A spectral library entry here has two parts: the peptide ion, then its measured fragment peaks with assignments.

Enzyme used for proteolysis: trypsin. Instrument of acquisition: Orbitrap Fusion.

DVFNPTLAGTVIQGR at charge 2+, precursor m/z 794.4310
BEGIN PEAKS
120.081 [66] = Imm-F
129.101 [26]
130.086 [6]
133.060 [4]
136.075 [11]
147.112 [18]
159.091 [7]
171.112 [6] = internal PT-CO
175.118 [10] = y1
187.106 [39] = a2
199.107 [5] = internal PT
201.122 [5] = internal TV
215.103 [35] = b2
217.097 [5]
229.079 [5]
229.117 [8]
232.139 [5] = y2
234.123 [7] = internal FN-CO
244.092 [10]
262.118 [35] = internal FN
294.181 [23]
357.137 [6]
360.199 [7] = y3
362.170 [11] = b3
572.351 [7] = y5
710.490 [7]
730.416 [55] = y7
748.270 [8]
784.452 [7]
801.453 [64] = y8
914.546 [19] = y9
1015.596 [9] = y10
1112.640 [100] = y11
1226.689 [9] = y12
1293.550 [9]
END PEAKS
Probability correct: 99%

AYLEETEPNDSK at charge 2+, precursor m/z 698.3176
BEGIN PEAKS
155.082 [4]
157.097 [4]
159.076 [3]
159.112 [3]
169.097 [4]
171.075 [4]
175.090 [9]
175.119 [22]
197.127 [4]
203.085 [5]
207.112 [83] = a2
209.104 [4]
212.102 [5] = internal PN
215.139 [18] = internal LE-CO
216.095 [4]
226.118 [5]
231.097 [8] = internal ET
234.144 [19] = y2
235.107 [69] = b2
240.132 [5]
243.133 [23] = internal LE
244.093 [14]
249.159 [6]
261.153 [5]
262.150 [7]
271.143 [5]
327.129 [25] = internal PND
348.192 [6] = b3
349.170 [5] = y3
362.202 [5]
532.257 [16]
560.267 [100] = y5
689.308 [17] = y6
705.382 [6]
746.387 [9]
790.365 [20] = y7
901.385 [8] = y8-H2O
919.403 [21] = y8
999.507 [7]
1030.432 [9] = b9-NH3
1048.438 [33] = y9
1049.460 [9]
1063.501 [7]
1161.521 [18] = y10
END PEAKS
Probability correct: 99%

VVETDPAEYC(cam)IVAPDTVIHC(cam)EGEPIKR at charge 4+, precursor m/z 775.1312
BEGIN PEAKS
213.087 [6] = internal DP
213.162 [5] = internal IV
229.118 [8] = internal VE
246.127 [7]
284.124 [5] = internal DPA
296.124 [8] = internal TDP-H2O
298.140 [22] = internal PAE
314.133 [6] = internal TDP
324.099 [7] = internal YC(cam)
328.185 [8] = b3
373.191 [6] = internal C(cam)IV
385.206 [5]
395.192 [5]
413.204 [5] = internal PDTV
433.212 [5]
493.225 [5]
513.350 [21] = y4
544.260 [6] = b5
551.282 [9]
563.278 [6] = y9++
619.820 [7] = y10++
712.353 [7] = b7
719.878 [23] = y12++
748.471 [8]
777.391 [10] = y13++
825.916 [100] = y14++
841.392 [27] = b8
861.427 [57] = y15++
910.968 [39] = y16++
968.022 [8]
988.487 [32] = y8
1004.455 [10] = b9
1047.528 [17] = y18++
1073.476 [7]
1125.532 [43] = y9
1238.627 [23] = y10
1651.824 [8]
END PEAKS
Probability correct: 99%

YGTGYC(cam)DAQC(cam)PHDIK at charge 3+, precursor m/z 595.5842
BEGIN PEAKS
157.098 [30]
157.133 [73]
159.076 [23]
171.113 [13]
173.128 [12]
175.119 [96]
181.096 [12]
185.055 [13]
185.128 [62]
185.165 [74]
193.097 [61] = a2
198.087 [16]
201.123 [43]
203.065 [15]
213.159 [36]
215.139 [19]
221.092 [50] = b2
223.108 [12]
226.117 [17]
227.102 [45]
227.175 [14]
229.081 [12]
231.061 [21]
244.129 [15]
248.159 [75]
260.197 [80] = y2
276.065 [17]
340.161 [14]
350.146 [38] = internal PHD
353.217 [13]
358.169 [13]
361.146 [13] = b4-H2O
375.221 [38] = y3
417.203 [15]
460.239 [79]
470.309 [73]
484.165 [37]
512.280 [41] = y4
520.230 [16]
541.346 [57]
589.295 [14]
607.308 [49]
609.337 [100] = y5
681.404 [50]
688.380 [14]
704.345 [56]
705.322 [44]
745.392 [85]
746.612 [15]
752.345 [14] = y6-NH3
769.356 [18] = y6
782.445 [14]
791.352 [57]
819.406 [20]
833.403 [96]
877.442 [56]
880.406 [14] = y7-NH3
948.480 [14]
961.445 [18]
968.454 [21] = y8
976.466 [51]
979.440 [15]
1083.480 [18] = y9
1243.498 [34] = y10
END PEAKS
Probability correct: 99%